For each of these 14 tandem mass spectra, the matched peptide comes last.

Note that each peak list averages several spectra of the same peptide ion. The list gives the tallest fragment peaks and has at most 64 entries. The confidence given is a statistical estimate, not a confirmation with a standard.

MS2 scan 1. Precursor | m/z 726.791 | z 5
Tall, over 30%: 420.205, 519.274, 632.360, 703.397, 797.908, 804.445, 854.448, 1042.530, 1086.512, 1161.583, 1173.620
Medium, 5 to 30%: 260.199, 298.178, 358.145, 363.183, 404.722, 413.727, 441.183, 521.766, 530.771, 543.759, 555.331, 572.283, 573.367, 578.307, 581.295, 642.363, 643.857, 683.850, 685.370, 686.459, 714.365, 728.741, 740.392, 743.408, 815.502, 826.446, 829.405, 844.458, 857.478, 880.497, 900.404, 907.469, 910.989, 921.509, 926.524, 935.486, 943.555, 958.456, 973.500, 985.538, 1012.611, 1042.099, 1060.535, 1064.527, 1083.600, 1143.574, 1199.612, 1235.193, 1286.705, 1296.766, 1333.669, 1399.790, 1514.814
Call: ARLDVSTTESLLIDKAQQLTLTAPEMTALVGGMR (prob. 0.99)
Cleavages seen: 24 of 33
Residues whose order the peaks leave open: A1-V5, K15-A16, L19-T20, T22-A23, G32-R34
Explained peaks: [(363.18, "y3"), (420.21, "y4"), (519.27, "y5"), (632.36, "y6"), (703.40, "y7"), (804.45, "y8"), (935.49, "y9"), (1064.53, "y10"), (1161.58, "y11"), (581.30, "y11^2"), (1333.67, "y13"), (555.33, "b5"), (642.36, "b6"), (743.41, "b7"), (844.46, "b8"), (973.50, "b9"), (1060.54, "b10"), (530.77, "b10^2"), (1173.62, "b11"), (1286.71, "b12"), (643.86, "b12^2"), (1399.79, "b13"), (1514.81, "b14"), (857.48, "b16^2"), (921.51, "b17^2"), (985.54, "b18^2"), (728.74, "b20^3"), (1235.19, "b23^2"), (1143.57, "y11-H2O"), (826.45, "b8-H2O"), (413.73, "b8-H2O^2"), (1042.53, "b10-H2O"), (521.77, "b10-H2O^2"), (578.31, "b11-H2O^2"), (1083.60, "b20-H2O^2"), (358.15, "internal PEM")]

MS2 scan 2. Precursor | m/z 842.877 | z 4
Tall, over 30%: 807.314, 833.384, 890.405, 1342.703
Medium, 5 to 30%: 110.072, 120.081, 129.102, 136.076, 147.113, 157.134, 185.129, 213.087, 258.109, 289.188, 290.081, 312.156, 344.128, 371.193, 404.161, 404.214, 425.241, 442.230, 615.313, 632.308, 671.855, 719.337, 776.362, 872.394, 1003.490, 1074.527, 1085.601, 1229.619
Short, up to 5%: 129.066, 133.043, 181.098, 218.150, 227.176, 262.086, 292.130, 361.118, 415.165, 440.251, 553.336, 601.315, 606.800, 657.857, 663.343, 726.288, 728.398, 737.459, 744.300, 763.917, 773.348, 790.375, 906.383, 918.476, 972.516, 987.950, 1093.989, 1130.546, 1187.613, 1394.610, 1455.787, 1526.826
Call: C[Carbamidomethyl]EAC[Carbamidomethyl]QGDGVIKVEMHFLPDIYVPC[Carbamidomethyl]DQC[Carbamidomethyl]K (prob. 0.90)
Cleavages seen: 7 of 27
Residues whose order the peaks leave open: C1-E2, C4-L17, P18-D19, I20-Y21, P23-C27
Explained peaks: [(147.11, "y1"), (807.31, "y6"), (404.16, "y6^2"), (906.38, "y7"), (1394.61, "y11"), (290.08, "b2"), (361.12, "b3"), (987.95, "b17^2"), (1093.99, "b19^2"), (129.10, "y1-H2O"), (133.04, "a1"), (262.09, "a2"), (110.07, "Imm-H"), (120.08, "Imm-F"), (136.08, "Imm-Y")]

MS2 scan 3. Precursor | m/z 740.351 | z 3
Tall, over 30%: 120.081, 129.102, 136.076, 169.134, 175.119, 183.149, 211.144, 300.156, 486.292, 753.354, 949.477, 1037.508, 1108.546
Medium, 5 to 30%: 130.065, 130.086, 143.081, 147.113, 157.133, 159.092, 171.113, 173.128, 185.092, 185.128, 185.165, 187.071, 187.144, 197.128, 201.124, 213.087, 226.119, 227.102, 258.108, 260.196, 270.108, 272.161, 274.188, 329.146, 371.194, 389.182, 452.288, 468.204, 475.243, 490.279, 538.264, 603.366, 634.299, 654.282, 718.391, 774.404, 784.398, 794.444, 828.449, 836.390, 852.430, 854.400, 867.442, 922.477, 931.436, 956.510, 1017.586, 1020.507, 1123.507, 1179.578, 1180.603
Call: C[Carbamidomethyl]AVHWVTPDGFPVWQEYK (prob. 0.90)
Cleavages seen: 8 of 17
Residues whose order the peaks leave open: C1-H4, P8-G10, V13-Y17
Explained peaks: [(147.11, "y1"), (852.43, "y6"), (949.48, "y7"), (475.24, "y7^2"), (468.20, "b4"), (654.28, "b5"), (753.35, "b6"), (854.40, "b7"), (1123.51, "b10"), (129.10, "y1-H2O"), (130.09, "y1-NH3"), (836.39, "b7-H2O"), (270.11, "internal PDG"), (120.08, "Imm-F"), (136.08, "Imm-Y"), (159.09, "Imm-W")]

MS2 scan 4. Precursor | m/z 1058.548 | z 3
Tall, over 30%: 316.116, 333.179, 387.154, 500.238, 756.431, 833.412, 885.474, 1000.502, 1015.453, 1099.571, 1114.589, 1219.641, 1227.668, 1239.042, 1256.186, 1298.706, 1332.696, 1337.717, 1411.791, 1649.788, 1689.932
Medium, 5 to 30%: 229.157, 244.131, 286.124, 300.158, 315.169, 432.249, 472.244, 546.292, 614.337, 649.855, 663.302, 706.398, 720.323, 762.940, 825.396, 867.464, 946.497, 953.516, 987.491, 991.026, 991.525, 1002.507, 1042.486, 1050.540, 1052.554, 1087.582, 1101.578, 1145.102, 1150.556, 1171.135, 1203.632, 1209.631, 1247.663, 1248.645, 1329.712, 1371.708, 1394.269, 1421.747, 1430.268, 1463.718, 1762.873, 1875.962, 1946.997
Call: DAEALYGLLKEEMGEILAKVDEPLNVEGK (prob. 0.99)
Cleavages seen: 21 of 28
Residues whose order the peaks leave open: D1-E3, E12-M13, G14-E15, P23-L24, E27-K29
Explained peaks: [(333.18, "y3"), (432.25, "y4"), (546.29, "y5"), (756.43, "y7"), (885.47, "y8"), (1000.50, "y9"), (1099.57, "y10"), (1227.67, "y11"), (614.34, "y11^2"), (1298.71, "y12"), (649.86, "y12^2"), (1411.79, "y13"), (706.40, "y13^2"), (762.94, "y14^2"), (1050.54, "y19^2"), (1114.59, "y20^2"), (1171.14, "y21^2"), (1256.19, "y23^2"), (1337.72, "y24^2"), (1394.27, "y25^2"), (953.52, "y26^3"), (316.12, "b3"), (387.15, "b4"), (500.24, "b5"), (663.30, "b6"), (720.32, "b7"), (833.41, "b8"), (946.50, "b9"), (1203.63, "b11"), (1463.72, "b13"), (1649.79, "b15"), (825.40, "b15^2"), (1762.87, "b16"), (1875.96, "b17"), (1947.00, "b18"), (1087.58, "b20^2"), (1145.10, "b21^2"), (1371.71, "b25^2"), (315.17, "y3-H2O"), (867.46, "y8-H2O"), (1247.66, "y23-NH3^2"), (472.24, "a5"), (1052.55, "precursor-H2O^3"), (300.16, "internal GEI")]

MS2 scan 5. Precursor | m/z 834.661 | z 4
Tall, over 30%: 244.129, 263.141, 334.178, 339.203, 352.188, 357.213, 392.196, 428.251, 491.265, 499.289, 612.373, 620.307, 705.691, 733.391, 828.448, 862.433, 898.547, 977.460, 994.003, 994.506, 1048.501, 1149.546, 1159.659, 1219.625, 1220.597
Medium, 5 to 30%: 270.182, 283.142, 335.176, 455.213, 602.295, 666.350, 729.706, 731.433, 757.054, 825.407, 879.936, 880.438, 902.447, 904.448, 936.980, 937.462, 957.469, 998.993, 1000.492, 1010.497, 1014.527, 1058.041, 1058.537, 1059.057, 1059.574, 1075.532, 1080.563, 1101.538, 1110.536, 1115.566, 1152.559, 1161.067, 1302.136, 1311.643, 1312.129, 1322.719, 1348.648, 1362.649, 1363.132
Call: DKLAAITDWTAEN[Deamidated]VHHAIQATADELEVGMGK (prob. 0.99)
Cleavages seen: 22 of 30
Residues whose order the peaks leave open: D1-K2, E12-H16, A17-I18, M29-K31
Explained peaks: [(335.18, "y3"), (392.20, "y4"), (491.27, "y5"), (620.31, "y6"), (733.39, "y7"), (862.43, "y8"), (977.46, "y9"), (1048.50, "y10"), (1149.55, "y11"), (1220.60, "y12"), (1348.65, "y13"), (1075.53, "y20^2"), (1312.13, "y24^2"), (1362.65, "y25^2"), (244.13, "b2"), (357.21, "b3"), (428.25, "b4"), (499.29, "b5"), (612.37, "b6"), (828.45, "b8"), (1014.53, "b9"), (1115.57, "b10"), (902.45, "b16^2"), (994.51, "b18^2"), (1058.54, "b19^2"), (729.71, "b20^3"), (825.41, "b23^3"), (1302.14, "b24^2"), (602.30, "y6-H2O"), (1152.56, "y22-H2O^2"), (339.20, "b3-H2O"), (1363.13, "y25^2 M+1")]

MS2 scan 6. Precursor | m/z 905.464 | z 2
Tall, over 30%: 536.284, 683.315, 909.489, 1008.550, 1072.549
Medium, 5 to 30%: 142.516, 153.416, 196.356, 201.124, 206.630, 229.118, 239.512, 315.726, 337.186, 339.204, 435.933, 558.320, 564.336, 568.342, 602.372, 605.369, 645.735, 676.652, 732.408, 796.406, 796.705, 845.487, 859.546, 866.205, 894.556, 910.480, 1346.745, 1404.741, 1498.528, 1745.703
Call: DLNGPLQYLLM[Oxidation]PTYR (prob. 0.90)
Cleavages seen: 6 of 14
Residues whose order the peaks leave open: D1-L2, N3-Q7, P12-R15
Explained peaks: [(536.28, "y4"), (683.32, "y5"), (796.41, "y6"), (909.49, "y7"), (1072.55, "y8"), (229.12, "b2"), (732.41, "y6-CH4SO"), (845.49, "y7-CH4SO"), (1008.55, "y8-CH4SO"), (1346.75, "y11-CH4SO"), (201.12, "a2"), (339.20, "internal PLQ"), (910.48, "y7 M+1")]

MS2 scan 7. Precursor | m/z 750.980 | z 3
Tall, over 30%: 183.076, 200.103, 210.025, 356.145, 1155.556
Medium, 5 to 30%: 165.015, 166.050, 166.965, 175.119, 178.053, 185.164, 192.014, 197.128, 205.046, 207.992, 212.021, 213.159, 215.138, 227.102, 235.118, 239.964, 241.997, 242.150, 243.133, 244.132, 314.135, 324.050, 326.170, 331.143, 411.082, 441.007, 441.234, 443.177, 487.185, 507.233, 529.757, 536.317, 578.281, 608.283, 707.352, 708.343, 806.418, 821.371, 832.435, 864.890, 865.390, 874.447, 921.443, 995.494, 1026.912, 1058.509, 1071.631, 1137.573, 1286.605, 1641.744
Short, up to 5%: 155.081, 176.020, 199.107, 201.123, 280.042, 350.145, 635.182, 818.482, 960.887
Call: AQM[Oxidation]C[Carbamidomethyl]SPEEM[Oxidation]PHDVVTMNSR (prob. 0.95)
Cleavages seen: 9 of 18
Residues whose order the peaks leave open: A1-Q2, M3-M9, M16-S18
Explained peaks: [(175.12, "y1"), (507.23, "y4"), (608.28, "y5"), (707.35, "y6"), (806.42, "y7"), (921.44, "y8"), (1058.51, "y9"), (529.76, "y9^2"), (1155.56, "y10"), (578.28, "y10^2"), (200.10, "b2"), (183.08, "b2-NH3"), (443.18, "b4-CH4SO"), (314.14, "internal SPE"), (350.15, "internal PHD"), (356.15, "internal PEE"), (708.34, "y6 M+1")]

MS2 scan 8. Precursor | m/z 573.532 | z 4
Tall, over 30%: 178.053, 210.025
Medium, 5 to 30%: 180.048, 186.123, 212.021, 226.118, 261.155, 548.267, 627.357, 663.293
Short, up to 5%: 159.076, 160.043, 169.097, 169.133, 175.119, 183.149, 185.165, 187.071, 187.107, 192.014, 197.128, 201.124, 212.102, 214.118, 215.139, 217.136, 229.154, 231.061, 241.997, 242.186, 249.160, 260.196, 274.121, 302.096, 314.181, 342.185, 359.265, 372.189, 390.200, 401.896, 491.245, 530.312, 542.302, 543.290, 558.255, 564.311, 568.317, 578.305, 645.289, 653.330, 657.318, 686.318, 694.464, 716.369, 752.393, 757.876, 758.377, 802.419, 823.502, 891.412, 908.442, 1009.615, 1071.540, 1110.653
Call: DAKDQ[Deamidated]AGIDKIMIDLDGTENK (prob. 0.90)
Cleavages seen: 9 of 20
Residues whose order the peaks leave open: D1-A2, K3-Q5, A6-I13, N20-K21
Explained peaks: [(261.16, "y2"), (390.20, "y3"), (491.25, "y4"), (548.27, "y5"), (663.29, "y6"), (891.41, "y8"), (578.31, "y16^3"), (187.07, "b2"), (758.38, "b14^2"), (372.19, "y3-H2O"), (645.29, "y6-H2O"), (159.08, "a2")]

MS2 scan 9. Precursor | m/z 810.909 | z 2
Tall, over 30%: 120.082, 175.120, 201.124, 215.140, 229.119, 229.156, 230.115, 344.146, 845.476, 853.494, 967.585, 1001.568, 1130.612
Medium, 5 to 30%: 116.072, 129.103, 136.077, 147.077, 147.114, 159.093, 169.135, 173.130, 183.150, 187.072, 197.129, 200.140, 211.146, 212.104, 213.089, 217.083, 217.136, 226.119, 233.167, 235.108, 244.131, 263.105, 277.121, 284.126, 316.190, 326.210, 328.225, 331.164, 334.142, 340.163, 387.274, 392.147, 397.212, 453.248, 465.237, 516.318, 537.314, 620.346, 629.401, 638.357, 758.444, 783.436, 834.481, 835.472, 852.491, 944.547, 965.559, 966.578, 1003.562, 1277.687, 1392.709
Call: DLDFEGVSELEIVR (prob. 0.99)
Cleavages seen: 11 of 13
Residues whose order the peaks leave open: D1-L2, I12-V13
Explained peaks: [(175.12, "y1"), (387.27, "y3"), (516.32, "y4"), (629.40, "y5"), (758.44, "y6"), (845.48, "y7"), (944.55, "y8"), (1001.57, "y9"), (1130.61, "y10"), (1277.69, "y11"), (1392.71, "y12"), (229.12, "b2"), (344.15, "b3"), (201.12, "a2"), (187.07, "internal EG"), (217.08, "internal SE"), (226.12, "internal GVS-H2O"), (235.11, "internal DF-CO"), (244.13, "internal GVS"), (263.11, "internal DF"), (277.12, "internal FE"), (334.14, "internal FEG"), (392.15, "internal DFE"), (120.08, "Imm-F")]

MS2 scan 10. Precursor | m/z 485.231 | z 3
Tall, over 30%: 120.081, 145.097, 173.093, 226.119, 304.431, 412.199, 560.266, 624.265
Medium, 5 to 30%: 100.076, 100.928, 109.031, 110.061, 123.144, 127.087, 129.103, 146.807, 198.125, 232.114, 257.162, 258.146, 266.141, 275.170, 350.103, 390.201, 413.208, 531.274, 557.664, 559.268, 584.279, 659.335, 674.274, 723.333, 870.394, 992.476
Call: ATPQWFVSM[Oxidation]DQK (prob. 0.99)
Cleavages seen: 6 of 11
Residues whose order the peaks leave open: A1-T2, P3-W5, S8-M9, Q11-K12
Explained peaks: [(275.17, "y2"), (390.20, "y3"), (624.27, "y5"), (723.33, "y6"), (870.39, "y7"), (173.09, "b2"), (584.28, "b5"), (129.10, "y1-H2O"), (257.16, "y2-H2O"), (258.15, "y2-NH3"), (560.27, "y5-CH4SO"), (659.34, "y6-CH4SO"), (992.48, "y8-CH4SO"), (145.10, "a2"), (198.13, "internal PQ-CO"), (226.12, "internal PQ"), (350.10, "internal SM[Oxidation]D"), (412.20, "internal PQW"), (559.27, "internal PQWF"), (120.08, "Imm-F"), (413.21, "internal PQW M+1")]

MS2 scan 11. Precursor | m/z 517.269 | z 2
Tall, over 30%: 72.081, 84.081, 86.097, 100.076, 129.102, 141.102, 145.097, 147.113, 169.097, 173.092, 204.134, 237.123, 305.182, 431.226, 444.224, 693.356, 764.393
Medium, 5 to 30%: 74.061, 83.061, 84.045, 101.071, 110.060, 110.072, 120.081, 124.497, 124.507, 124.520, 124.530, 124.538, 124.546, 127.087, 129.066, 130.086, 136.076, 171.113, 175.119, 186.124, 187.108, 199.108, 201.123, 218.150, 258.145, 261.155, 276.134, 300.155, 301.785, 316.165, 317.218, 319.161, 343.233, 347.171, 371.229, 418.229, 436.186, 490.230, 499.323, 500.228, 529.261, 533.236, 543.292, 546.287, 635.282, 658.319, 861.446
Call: ATPAFQVDGK (prob. 0.99)
Cleavages seen: 8 of 9
Residues whose order the peaks leave open: A1-T2
Explained peaks: [(147.11, "y1"), (204.13, "y2"), (319.16, "y3"), (418.23, "y4"), (546.29, "y5"), (693.36, "y6"), (764.39, "y7"), (861.45, "y8"), (431.23, "y8^2"), (173.09, "b2"), (129.10, "y1-H2O"), (130.09, "y1-NH3"), (186.12, "y2-H2O"), (187.11, "y2-NH3"), (529.26, "y5-NH3"), (145.10, "a2"), (316.17, "internal PAF"), (347.17, "internal AFQ"), (444.22, "internal PAFQ"), (490.23, "internal FQVD"), (543.29, "internal PAFQV"), (658.32, "internal PAFQVD"), (72.08, "Imm-V"), (74.06, "Imm-T"), (84.05, "Imm-Q-NH3"), (84.08, "Imm-K-NH3"), (101.07, "Imm-Q"), (120.08, "Imm-F")]

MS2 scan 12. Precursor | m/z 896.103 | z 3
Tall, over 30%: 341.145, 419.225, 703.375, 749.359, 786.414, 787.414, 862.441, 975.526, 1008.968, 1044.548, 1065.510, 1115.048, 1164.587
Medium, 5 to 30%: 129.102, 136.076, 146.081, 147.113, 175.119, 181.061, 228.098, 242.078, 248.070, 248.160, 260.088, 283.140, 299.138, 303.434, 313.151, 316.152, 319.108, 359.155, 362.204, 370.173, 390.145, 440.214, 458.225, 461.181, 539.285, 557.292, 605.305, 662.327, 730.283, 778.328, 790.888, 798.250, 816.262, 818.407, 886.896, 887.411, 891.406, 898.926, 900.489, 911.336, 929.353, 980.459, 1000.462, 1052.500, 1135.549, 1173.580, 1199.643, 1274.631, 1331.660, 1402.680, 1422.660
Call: DGSVVVLGYTDRIGSDAYN[Deamidated]QALSER (prob. 0.99)
Cleavages seen: 12 of 24
Residues whose order the peaks leave open: D1-S3, T10-D11, R12-D16, A17-Y18, Q20-E24
Explained peaks: [(175.12, "y1"), (703.38, "y6"), (818.41, "y7"), (1052.50, "y9"), (790.89, "y14^2"), (898.93, "y16^2"), (980.46, "y17^2"), (1008.97, "y18^2"), (1065.51, "y19^2"), (1115.05, "y20^2"), (1164.59, "y21^2"), (260.09, "b3"), (359.16, "b4"), (458.23, "b5"), (557.29, "b6"), (1000.46, "y18-NH3^2"), (242.08, "b3-H2O"), (341.15, "b4-H2O"), (440.21, "b5-H2O"), (539.29, "b6-H2O"), (136.08, "Imm-Y")]

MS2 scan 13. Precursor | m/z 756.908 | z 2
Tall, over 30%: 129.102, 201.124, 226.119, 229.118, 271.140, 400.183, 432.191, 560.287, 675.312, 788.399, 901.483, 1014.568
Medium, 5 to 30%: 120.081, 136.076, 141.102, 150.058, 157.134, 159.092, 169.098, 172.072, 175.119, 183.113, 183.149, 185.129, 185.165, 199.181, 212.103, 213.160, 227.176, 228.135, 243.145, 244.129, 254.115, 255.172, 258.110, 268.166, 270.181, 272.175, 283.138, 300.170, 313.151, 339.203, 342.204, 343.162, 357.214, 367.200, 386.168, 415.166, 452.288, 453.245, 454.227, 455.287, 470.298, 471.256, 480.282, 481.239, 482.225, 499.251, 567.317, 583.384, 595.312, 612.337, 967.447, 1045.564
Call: DINGVLLLDKPQGM (prob. 0.99)
Cleavages seen: 10 of 13
Residues whose order the peaks leave open: D1-I2, P11-G13
Explained peaks: [(150.06, "y1"), (432.19, "y4"), (560.29, "y5"), (675.31, "y6"), (788.40, "y7"), (901.48, "y8"), (1014.57, "y9"), (229.12, "b2"), (343.16, "b3"), (400.18, "b4"), (499.25, "b5"), (612.34, "b6"), (415.17, "y4-NH3"), (481.24, "b5-H2O"), (482.23, "b5-NH3"), (595.31, "b6-NH3"), (201.12, "a2"), (471.26, "a5"), (172.07, "internal NG"), (185.17, "internal VL-CO"), (199.18, "internal LL-CO"), (213.16, "internal VL"), (226.12, "internal PQ"), (227.18, "internal LL"), (228.14, "internal IN"), (244.13, "internal DK"), (270.18, "internal GVL"), (271.14, "internal NGV"), (283.14, "internal PQG"), (342.20, "internal LLD"), (357.21, "internal LDK"), (455.29, "internal LLLD"), (470.30, "internal LLDK")]

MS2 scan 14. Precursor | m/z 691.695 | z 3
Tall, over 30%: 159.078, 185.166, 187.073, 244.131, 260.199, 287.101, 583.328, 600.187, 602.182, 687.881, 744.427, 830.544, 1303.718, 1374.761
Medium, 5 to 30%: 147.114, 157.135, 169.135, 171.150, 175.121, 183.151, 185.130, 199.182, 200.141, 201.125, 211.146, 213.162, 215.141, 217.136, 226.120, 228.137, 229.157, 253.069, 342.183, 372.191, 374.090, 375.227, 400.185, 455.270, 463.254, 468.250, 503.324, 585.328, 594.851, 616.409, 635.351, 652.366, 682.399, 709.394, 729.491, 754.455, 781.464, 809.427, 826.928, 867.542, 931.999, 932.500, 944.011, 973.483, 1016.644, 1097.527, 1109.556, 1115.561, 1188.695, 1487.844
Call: DAN[Deamidated]GNLLADGDSVTIIKDLK (prob. 0.85); else DANGN[Deamidated]LLADGDSVTIIKDLK (prob. 0.10)
Localization is not certain.
Cleavages seen: 13 of 19
Residues whose order the peaks leave open: D1-A2, N3-L6, G10-D11, S12-V13
Explained peaks for the leading candidate: [(147.11, "y1"), (260.20, "y2"), (375.23, "y3"), (503.32, "y4"), (616.41, "y5"), (729.49, "y6"), (830.54, "y7"), (1016.64, "y9"), (1188.70, "y11"), (594.85, "y11^2"), (1303.72, "y12"), (652.37, "y12^2"), (1374.76, "y13"), (687.88, "y13^2"), (1487.84, "y14"), (744.43, "y14^2"), (944.01, "y18^2"), (187.07, "b2"), (159.08, "a2"), (287.10, "internal N[Deamidated]GN"), (400.19, "internal N[Deamidated]GNL")]

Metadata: The sample material stems from Escherichia coli. Fragmentation was carried out by HCD.